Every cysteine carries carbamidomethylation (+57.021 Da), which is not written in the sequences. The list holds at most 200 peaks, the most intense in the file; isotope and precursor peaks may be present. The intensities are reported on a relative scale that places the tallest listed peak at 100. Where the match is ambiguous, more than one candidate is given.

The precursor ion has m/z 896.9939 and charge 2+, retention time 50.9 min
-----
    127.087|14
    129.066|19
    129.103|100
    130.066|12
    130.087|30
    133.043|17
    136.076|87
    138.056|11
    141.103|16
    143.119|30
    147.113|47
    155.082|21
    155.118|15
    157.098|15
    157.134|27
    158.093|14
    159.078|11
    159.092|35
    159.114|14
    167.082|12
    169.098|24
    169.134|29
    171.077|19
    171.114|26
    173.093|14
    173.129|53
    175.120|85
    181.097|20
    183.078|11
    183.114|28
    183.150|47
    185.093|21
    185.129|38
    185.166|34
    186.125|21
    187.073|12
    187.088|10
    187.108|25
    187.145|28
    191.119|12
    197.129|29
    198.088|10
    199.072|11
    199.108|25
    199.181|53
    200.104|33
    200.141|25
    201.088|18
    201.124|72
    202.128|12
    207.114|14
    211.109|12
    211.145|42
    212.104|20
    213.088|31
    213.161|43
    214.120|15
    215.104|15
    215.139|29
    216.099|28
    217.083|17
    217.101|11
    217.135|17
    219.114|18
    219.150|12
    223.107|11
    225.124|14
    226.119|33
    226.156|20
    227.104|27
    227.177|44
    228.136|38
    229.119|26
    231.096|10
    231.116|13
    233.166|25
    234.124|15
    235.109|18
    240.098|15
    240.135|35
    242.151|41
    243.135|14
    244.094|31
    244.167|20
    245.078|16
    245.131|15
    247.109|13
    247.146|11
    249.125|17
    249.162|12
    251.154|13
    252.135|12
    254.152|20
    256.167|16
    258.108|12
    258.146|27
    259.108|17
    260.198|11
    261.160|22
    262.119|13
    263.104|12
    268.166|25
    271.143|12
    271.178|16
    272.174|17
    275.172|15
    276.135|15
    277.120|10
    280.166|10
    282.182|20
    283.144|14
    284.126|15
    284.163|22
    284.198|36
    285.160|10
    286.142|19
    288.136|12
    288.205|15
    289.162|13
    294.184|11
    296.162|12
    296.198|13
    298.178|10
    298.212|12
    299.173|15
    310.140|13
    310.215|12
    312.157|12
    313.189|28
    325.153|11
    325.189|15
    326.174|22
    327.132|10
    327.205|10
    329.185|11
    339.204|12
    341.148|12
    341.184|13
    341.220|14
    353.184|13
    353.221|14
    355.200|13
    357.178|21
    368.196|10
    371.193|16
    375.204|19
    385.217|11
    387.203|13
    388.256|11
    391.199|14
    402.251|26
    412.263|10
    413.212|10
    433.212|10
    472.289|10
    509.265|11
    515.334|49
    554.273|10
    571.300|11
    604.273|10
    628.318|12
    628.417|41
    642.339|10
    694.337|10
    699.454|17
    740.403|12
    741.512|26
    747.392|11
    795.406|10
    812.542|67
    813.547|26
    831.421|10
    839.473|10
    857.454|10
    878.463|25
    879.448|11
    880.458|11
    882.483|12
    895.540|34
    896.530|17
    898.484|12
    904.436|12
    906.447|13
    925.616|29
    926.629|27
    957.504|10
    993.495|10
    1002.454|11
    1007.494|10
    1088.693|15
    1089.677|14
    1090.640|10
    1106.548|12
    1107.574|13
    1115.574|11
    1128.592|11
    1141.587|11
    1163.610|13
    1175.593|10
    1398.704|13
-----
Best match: LSCTENYLALILNRL (99%)
Chemical formula: C79H133N21O24S; Theoretical neutral mass: 1791.9553 Da; Error: +10.0 ppm; Share of listed intensity explained: 15%; Bonds covered: 9 of 14; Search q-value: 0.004; Organism: Cavia porcellus; Specificity: one end was not made by the enzyme
Assignments: 288.205 = y2, 402.251 = y3, 515.334 = y4, 628.417 = y5, 741.512 = y6, 812.542 = y7, 925.616 = y8, 1088.693 = y9, 201.124 = b2, 271.178 = y2-NH3, 385.217 = y3-NH3, 183.114 = b2-H2O, 173.129 = a2, 133.043 = imm(C(cam)), 136.076 = imm(Y), 202.128 = b2+i, 813.547 = y7+i

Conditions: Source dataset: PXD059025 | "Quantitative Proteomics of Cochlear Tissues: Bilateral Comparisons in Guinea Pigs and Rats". The study covers Rattus norvegicus and Cavia porcellus. Sample details: run type: fraction series; material: cochlea (whole tissue); health: healthy; extract: SDS-PAGE in-gel trypsin digest; fraction: gel slice 4. Enzyme used for proteolysis: trypsin. Spectra from Q Exactive, fragmentation method HCD.